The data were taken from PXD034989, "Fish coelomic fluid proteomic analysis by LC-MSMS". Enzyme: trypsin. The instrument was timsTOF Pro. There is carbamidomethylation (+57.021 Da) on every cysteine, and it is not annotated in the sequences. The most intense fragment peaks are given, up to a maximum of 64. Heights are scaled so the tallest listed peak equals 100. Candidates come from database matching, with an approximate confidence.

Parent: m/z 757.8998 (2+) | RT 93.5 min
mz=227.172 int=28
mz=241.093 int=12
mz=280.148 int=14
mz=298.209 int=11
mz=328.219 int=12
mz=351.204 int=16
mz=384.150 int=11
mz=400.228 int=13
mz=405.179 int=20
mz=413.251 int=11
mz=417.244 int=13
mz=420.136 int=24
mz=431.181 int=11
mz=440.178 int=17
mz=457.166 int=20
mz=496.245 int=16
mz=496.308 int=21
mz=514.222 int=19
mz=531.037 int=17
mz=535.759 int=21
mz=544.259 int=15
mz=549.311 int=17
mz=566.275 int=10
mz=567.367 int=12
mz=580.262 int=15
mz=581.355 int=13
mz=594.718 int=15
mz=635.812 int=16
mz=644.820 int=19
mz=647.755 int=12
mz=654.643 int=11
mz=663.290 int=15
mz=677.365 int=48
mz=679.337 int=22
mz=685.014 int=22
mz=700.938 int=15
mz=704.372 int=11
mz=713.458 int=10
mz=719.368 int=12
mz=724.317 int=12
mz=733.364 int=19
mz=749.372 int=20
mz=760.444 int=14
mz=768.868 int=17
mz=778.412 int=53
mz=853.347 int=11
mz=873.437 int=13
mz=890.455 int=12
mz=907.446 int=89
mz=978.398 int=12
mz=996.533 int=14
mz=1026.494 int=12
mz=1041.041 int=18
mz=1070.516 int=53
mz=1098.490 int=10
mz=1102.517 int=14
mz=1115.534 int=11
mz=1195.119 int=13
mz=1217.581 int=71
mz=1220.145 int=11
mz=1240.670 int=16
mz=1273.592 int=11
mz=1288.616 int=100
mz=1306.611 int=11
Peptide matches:
1) LLAFYETISQAMK: 0.99
Elemental formula: C70H111N15O20S
Cleavages seen: 6 of 12
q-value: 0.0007
Measured neutral mass: 1513.785 Da
Fragment ions: 227.172 -> b2, 298.209 -> b3, 440.178 -> int. FYE, 535.759 -> y9++, 635.812 -> y11-H2O++, 644.820 -> y11++, 677.365 -> y6, 719.368 -> b6-H2O, 749.372 -> precursor-NH3++, 778.412 -> y7, 907.446 -> y8, 1070.516 -> y9, 1217.581 -> y10, 1288.616 -> y11